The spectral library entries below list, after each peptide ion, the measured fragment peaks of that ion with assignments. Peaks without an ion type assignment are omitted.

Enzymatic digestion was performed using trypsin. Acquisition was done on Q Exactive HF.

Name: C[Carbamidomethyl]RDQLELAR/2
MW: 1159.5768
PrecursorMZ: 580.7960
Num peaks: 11
133.043 42 a1
158.093 20 y1-NH3
175.119 100 y1
229.127 21 y2-NH3
359.243 29 y3
458.228 19 b7 2+
488.280 20 y4
572.287 44 parent-NH3 2+
729.429 26 y6
802.355 58 b6
844.451 48 y7
Confidence: firm